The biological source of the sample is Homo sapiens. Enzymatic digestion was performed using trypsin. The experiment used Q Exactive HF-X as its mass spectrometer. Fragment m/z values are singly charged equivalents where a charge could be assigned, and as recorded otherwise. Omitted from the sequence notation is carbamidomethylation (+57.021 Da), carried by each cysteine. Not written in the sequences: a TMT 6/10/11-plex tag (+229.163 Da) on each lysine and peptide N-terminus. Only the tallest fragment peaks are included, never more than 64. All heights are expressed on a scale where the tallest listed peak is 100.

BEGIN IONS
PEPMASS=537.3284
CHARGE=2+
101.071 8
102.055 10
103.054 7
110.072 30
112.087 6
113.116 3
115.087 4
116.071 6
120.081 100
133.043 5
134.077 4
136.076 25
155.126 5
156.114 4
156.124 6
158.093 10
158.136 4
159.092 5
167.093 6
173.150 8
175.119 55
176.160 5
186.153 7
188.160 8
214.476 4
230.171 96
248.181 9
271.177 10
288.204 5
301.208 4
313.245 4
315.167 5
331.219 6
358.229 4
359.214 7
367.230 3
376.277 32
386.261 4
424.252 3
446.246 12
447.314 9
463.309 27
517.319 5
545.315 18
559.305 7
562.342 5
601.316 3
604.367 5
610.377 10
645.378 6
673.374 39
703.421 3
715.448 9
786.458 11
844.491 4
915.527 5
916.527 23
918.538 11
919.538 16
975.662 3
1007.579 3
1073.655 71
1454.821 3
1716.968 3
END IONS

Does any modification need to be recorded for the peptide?
Negative.

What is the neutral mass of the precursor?
The m/z less the proton mass (1.00728), all multiplied by 2, is 1072.642 Da.

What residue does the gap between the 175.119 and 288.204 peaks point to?
Subtraction gives 113.085, which matches the residue mass of leucine or isoleucine (L/I) (113.084).

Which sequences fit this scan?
{"ESVQILR": 0.99}

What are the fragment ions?
tag ion 230.17; prec 1073.66; y1 175.12; b4 673.37; b3 545.32; b2 446.25; b5 786.46; y1-NH3 158.09; imm E 102.06; y2-NH3 271.18; y6 715.45; imm Q 101.07; b1 359.21; imm R-NH3 112.09; a1 331.22; a4 645.38; internal SVQ 315.17; y2 288.20; a3 517.32; y6²⁺ 358.23

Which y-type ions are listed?
y1, y2 and y6.